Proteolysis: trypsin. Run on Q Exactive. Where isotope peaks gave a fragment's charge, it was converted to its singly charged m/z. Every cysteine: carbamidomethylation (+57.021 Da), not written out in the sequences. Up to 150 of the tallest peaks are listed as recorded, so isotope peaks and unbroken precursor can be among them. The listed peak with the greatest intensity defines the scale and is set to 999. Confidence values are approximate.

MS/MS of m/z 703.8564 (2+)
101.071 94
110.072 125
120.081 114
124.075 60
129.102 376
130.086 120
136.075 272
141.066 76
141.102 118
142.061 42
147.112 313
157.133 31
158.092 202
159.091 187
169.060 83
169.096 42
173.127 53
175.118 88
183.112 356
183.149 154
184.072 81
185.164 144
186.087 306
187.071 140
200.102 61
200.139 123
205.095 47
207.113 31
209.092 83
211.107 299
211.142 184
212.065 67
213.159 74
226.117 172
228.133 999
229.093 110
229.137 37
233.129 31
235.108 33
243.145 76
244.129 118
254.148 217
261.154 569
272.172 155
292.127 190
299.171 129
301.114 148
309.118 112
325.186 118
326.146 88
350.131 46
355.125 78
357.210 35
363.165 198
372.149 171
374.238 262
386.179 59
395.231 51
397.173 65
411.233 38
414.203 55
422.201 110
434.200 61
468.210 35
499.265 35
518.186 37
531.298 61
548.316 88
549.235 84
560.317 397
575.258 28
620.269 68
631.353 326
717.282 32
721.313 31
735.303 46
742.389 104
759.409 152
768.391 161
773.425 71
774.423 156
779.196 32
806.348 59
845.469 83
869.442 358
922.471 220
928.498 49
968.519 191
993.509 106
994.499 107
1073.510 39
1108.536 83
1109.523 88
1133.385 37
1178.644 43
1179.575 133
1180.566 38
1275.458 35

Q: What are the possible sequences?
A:
- INADAYQAWINK (99%)

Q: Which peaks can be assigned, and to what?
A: 147.112 is y1 +K; 261.154 is y2 +N; 374.238 is y3 +I; 560.317 is y4 +W; 631.353 is y5 +A; 759.409 is y6 +Q; 922.471 is y7 +Y; 993.509 is y8 +A; 1108.536 is y9 +D; 1179.575 is y10 +A; 228.133 is b2 +IN; 299.171 is b3 +A; 129.102 is y1-H2O; 130.086 is y1-NH3; 243.145 is y2-H2O; 244.129 is y2-NH3; 357.210 is y3-NH3; 742.389 is y6-NH3; 211.107 is b2-NH3; 397.173 is b4-NH3; 468.210 is b5-NH3; 200.139 is a2; 158.092 is int. NA-CO; 186.087 is int. NA; 187.071 is int. AD; 200.102 is int. QA; 207.113 is int. AY-CO; 235.108 is int. AY; 292.127 is int. YQ; 301.114 is int. NAD; 350.131 is int. DAY; 363.165 is int. AYQ; 372.149 is int. NADA; 386.179 is int. QAW; 434.200 is int. AYQA; 499.265 is int. QAWI; 101.071 is Imm-Q; 136.075 is Imm-Y; 159.091 is Imm-W; 229.137 is b2 isotope

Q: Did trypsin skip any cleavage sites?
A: None present.